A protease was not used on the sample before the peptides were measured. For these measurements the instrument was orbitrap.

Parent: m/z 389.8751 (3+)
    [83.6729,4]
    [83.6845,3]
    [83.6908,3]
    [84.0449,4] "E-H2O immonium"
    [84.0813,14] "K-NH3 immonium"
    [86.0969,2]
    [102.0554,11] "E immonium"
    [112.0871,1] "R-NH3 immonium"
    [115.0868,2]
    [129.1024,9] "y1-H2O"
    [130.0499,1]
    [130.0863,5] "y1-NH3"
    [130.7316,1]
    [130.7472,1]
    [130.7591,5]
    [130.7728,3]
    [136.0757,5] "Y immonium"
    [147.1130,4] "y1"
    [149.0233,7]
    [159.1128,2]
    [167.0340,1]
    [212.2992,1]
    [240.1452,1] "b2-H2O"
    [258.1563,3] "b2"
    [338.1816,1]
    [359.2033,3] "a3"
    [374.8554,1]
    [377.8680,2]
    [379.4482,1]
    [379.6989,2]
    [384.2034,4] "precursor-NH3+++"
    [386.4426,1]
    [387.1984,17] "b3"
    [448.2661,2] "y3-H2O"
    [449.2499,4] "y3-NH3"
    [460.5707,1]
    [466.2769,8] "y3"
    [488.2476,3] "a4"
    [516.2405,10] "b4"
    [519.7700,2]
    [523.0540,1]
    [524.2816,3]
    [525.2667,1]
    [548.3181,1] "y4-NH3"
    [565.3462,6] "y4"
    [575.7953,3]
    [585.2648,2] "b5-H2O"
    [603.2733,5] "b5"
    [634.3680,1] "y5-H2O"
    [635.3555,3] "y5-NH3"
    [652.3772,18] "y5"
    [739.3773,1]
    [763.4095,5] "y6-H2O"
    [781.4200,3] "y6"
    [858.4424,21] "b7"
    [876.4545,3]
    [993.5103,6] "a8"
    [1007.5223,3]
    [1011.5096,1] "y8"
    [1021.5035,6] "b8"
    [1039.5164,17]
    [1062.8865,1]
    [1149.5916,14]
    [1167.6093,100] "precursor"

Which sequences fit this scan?
RTEESVRYK, almost certain, 99%

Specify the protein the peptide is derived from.
Desmoplakin (DSP, P15924), residues 1458 to 1466.

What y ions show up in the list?
y1, y3, y4, y5, y6 and y8.

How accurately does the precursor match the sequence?
The calculated m/z is 389.8754, so the error is -0.8 ppm.